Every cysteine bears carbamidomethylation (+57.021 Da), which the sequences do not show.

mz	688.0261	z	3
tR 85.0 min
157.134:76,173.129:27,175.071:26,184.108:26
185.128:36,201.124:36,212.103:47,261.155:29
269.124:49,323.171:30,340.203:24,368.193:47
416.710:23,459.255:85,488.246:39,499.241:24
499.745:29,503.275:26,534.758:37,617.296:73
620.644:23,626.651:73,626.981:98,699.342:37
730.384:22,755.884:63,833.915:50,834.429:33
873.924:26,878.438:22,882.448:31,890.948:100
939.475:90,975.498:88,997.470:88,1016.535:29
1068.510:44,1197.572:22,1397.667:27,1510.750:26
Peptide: LAPNGVLSLEAPYQQPTNK + a sodium ion in place of a proton (+21.982 Da) (site open)
Confidence: fairly confident
Protein: HSP20-1 (RvY_01018-1, A0A1D1UF75); Position in protein: 153-171; Neutral mass: 2061.056 Da
Fragment annotation: 157.13 a2, 173.13 internal-LS-CO, 184.11 internal-PN-CO, 185.13 b2, 201.12 internal-LS, 212.10 internal-PN, 261.16 y2, 269.12 internal-PNG, 368.19 internal-PNGV, 459.26 y4, 488.25 y8(2+), 626.65 y17(3+), 626.98 y17(3+) iso1, 699.34 y12(2+), 755.88 y13(2+), 833.92 y15(2+), 878.44 y7, 882.45 y16-NH3(2+), 890.95 y16(2+), 939.48 y17(2+), 975.50 y8, 1016.54 b10, 1197.57 y10, 1397.67 y12, 1510.75 y13

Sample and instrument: Species in the dataset: Ramazzottius varieornatus and Hypsibius exemplaris. The sample: material: storage cells; treatment: starved 48 h. Proteolytic enzyme: trypsin. These are HCD spectra acquired on Orbitrap Exploris 480.